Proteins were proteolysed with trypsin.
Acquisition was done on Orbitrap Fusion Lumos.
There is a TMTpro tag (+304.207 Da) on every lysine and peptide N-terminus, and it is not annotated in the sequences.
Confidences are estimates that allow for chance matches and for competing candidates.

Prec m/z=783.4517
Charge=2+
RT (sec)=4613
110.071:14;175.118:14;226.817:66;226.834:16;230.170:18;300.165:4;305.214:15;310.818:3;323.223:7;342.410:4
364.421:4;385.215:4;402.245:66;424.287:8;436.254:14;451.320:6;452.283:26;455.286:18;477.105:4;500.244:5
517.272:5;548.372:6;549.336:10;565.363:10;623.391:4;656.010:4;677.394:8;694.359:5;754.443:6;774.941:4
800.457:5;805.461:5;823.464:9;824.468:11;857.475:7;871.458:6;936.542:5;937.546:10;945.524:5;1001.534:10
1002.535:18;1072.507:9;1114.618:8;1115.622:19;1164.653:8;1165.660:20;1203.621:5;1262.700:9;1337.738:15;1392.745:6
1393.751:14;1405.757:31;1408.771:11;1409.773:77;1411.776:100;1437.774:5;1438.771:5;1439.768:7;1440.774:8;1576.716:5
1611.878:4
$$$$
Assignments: {"y1": 175.118, "intact tag": 305.214, "y3-17": 385.215, "y3": 402.245, "a1": 424.287, "b1": 452.283, "y4-17": 500.244, "y4": 517.272, "b2": 565.363, "parent-17^2": 774.941, "y7": 800.457, "b6-18": 805.461, "b6": 823.464, "y8": 857.475, "b7": 936.542, "y10": 1001.534, "y11": 1114.618, "b9": 1164.653}
Top hit: FIGSGGILDVQR
Confidence: secure
Modifications: only the fixed ones | Theoretical neutral mass: 1564.8898 Da | Error: -0.6 ppm | Precursor neutral mass: 1564.889 Da